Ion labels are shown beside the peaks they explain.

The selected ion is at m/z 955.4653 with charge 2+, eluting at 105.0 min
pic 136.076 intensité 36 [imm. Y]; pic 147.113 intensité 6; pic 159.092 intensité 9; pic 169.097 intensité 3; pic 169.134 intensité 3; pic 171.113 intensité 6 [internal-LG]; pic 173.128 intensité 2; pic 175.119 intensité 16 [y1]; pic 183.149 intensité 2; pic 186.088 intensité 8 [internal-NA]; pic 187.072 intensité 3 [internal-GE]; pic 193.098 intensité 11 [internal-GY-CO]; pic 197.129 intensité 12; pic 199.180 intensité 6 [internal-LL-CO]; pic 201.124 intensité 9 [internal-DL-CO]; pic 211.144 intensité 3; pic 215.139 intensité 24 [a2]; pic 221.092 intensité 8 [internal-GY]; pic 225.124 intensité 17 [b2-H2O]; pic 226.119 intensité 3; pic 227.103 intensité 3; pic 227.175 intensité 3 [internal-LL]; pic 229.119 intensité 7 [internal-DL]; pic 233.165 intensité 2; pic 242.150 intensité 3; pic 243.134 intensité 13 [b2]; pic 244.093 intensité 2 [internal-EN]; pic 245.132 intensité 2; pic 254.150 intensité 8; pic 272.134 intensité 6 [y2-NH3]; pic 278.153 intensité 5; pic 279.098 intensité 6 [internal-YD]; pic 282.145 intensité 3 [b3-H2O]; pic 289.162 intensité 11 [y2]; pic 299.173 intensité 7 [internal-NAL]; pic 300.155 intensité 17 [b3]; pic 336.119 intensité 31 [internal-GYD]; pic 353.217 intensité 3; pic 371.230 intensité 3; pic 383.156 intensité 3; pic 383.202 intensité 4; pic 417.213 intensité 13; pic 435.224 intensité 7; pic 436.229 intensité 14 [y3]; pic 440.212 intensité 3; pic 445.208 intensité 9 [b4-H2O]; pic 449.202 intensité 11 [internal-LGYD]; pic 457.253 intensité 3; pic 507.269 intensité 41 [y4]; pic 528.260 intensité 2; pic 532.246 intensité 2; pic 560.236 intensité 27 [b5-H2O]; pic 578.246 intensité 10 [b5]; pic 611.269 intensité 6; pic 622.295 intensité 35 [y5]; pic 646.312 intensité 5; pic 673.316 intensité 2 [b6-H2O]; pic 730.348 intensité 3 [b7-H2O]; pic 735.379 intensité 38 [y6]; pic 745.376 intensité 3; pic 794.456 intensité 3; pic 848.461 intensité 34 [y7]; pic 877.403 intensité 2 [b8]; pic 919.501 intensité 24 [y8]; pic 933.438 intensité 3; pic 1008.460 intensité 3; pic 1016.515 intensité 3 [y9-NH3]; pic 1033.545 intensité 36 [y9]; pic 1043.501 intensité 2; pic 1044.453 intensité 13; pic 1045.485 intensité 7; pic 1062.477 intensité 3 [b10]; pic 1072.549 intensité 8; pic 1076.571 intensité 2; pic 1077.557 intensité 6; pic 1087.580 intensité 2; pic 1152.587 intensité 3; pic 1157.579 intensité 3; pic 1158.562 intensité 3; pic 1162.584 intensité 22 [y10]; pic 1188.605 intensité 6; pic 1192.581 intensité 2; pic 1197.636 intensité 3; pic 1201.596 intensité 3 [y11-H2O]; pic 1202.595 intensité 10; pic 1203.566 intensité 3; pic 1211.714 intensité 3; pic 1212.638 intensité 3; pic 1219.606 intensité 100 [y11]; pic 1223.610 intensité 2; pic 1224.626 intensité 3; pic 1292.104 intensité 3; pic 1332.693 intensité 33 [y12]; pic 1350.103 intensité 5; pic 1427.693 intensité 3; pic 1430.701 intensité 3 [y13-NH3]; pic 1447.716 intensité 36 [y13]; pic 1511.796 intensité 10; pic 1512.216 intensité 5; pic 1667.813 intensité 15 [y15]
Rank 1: ELGYDLGENALLDAFNR [0.99]
Modified residues: none; Intensity explained: 76%; Cleavages seen: 15 of 16; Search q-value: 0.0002; Protein: 2-isopropylmalate synthase (leuA, A0ABX6EH97); Neutral mass: 1908.916 Da; Residues the ladder does not order: E1-L2

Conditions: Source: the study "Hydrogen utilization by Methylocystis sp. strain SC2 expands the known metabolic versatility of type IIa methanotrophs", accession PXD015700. The sample comes from Methylocystis hydrogenophila. Proteolysis was carried out with trypsin. MS instrument: Q Exactive.